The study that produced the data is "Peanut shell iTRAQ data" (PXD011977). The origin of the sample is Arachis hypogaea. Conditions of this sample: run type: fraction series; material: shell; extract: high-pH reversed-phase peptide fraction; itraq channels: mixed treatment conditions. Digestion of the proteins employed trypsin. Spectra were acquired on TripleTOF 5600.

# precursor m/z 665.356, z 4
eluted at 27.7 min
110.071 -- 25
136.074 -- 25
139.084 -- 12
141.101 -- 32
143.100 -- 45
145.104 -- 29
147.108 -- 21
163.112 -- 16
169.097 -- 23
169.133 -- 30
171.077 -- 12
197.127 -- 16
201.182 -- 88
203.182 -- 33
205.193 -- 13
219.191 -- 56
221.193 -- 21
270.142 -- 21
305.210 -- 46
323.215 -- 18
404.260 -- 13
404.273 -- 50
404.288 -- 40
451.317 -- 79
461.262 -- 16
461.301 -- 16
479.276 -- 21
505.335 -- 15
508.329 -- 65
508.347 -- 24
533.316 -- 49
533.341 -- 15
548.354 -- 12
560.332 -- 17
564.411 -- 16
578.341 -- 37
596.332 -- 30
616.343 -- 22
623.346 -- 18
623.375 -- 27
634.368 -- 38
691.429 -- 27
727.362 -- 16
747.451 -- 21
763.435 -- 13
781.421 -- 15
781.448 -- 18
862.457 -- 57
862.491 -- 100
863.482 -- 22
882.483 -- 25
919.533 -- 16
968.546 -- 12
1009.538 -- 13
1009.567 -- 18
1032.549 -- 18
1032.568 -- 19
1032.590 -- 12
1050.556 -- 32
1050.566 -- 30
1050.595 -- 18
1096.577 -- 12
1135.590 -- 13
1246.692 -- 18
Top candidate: (itraq8)-VETLDFSGASTPVPATGTDGK(itraq8)
Chance of being right: 99%
Modifications: an iTRAQ 8-plex tag on the N-terminus and an iTRAQ 8-plex tag on K21
Molecular formula: C102[13C]14H188N28[15N]2O40
Theoretical neutral mass: 2657.4009 Da
Matched intensity: 34%
Bonds covered: 14 of 20
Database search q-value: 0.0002
Source protein: AT-hook motif nuclear-localized protein (Ahy_B09g097607, A0A444XQ01)
Location: 29-49
Organism: Arachis hypogaea
Observed mass: 2657.395 Da
Order not fixed by the main ion series: G8-T11, P12-V13, P14-A15, G17-T18
Explained peaks: 305.210: intact tag; 404.288: b1; 451.317: y1; 505.335: a2; 508.347: y2; 533.316: b2; 623.375: y3; 634.368: b3; 747.451: b4; 763.435: y5-H2O; 781.448: y5; 862.491: b5; 882.483: y6; 1009.538: b6; 1032.568: y8-H2O; 1050.566: y8; 1096.577: b7; 1135.590: b8-H2O; 1246.692: y10